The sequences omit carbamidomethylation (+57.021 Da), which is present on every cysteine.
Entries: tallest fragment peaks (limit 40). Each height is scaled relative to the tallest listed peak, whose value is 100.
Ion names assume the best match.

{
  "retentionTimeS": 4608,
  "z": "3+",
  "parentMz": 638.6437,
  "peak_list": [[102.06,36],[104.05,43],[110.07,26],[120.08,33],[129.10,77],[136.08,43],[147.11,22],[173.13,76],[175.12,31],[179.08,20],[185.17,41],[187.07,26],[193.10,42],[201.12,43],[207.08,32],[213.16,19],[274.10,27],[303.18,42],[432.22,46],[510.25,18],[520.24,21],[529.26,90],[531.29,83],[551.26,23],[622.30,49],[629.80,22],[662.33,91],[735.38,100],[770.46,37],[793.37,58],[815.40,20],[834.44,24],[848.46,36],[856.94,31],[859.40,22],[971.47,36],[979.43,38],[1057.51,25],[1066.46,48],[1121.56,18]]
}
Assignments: 102.06 (a1), 104.05 (immonium M), 110.07 (immonium H), 173.13 (int LS-CO), 175.12 (y1), 187.07 (b2), 201.12 (int LS), 274.10 (int SGE), 303.18 (y2), 432.22 (y3), 531.29 (y4), 551.26 (b5), 622.30 (b6), 662.33 (y5), 735.38 (b7), 793.37 (y6), 848.46 (b8), 979.43 (y8), 1066.46 (y9), 1121.56 (b11)
Match: EGHQVALLSGEMMVEQR
Confidence: confident, 99%
Other candidates: -
Monoisotopic mass: 1912.9135 Da
Precursor error: -2.2 ppm
Cleavages seen: 12 of 16
Precursor neutral mass: 1912.909 Da

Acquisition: Organism: Mus musculus. enzyme=trypsin. The mass spectrometer used was Q Exactive HF-X, with HCD as the fragmentation method.